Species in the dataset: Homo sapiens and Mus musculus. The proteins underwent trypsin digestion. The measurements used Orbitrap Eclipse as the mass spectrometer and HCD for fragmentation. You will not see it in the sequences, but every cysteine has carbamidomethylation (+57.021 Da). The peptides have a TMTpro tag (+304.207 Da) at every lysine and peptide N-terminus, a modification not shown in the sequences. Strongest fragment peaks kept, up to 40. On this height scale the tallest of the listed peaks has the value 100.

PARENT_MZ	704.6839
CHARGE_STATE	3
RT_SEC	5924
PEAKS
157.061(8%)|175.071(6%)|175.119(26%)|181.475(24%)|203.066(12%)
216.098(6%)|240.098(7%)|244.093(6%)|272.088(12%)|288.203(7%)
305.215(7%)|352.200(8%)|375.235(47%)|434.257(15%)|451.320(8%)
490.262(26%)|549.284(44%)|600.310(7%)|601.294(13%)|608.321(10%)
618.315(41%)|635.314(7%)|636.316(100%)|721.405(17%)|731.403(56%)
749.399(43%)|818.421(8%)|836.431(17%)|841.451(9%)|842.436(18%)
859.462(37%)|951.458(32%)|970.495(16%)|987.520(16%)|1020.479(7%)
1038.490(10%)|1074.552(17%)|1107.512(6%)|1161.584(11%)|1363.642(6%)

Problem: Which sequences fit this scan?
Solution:
1. EDSLSDSSQQLQDSLR - 0.99

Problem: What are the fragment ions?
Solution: {"y1 +R": 175.119, "y2 +L": 288.203, "y3 +S": 375.235, "y4 +D": 490.262, "y5 +Q": 618.315, "y6 +L": 731.403, "y7 +Q": 859.462, "y8 +Q": 987.520, "y9 +S": 1074.552, "y10 +S": 1161.584, "y12 +SD": 1363.642, "b1 +E": 434.257, "b2 +D": 549.284, "b3 +S": 636.316, "b4 +L": 749.399, "b5 +S": 836.431, "b6 +D": 951.458, "b7 +S": 1038.490, "y5-H2O": 600.310, "y5-NH3": 601.294, "y7-H2O": 841.451, "y7-NH3": 842.436, "y8-NH3": 970.495, "b5-H2O": 818.421, "b7-H2O": 1020.479, "b8-H2O": 1107.512, "a3": 608.321, "a4": 721.405, "SS-H2O internal": 157.061, "SS internal": 175.071, "DS internal": 203.066, "SQ internal": 216.098, "QD internal": 244.093, "whole tag": 305.215}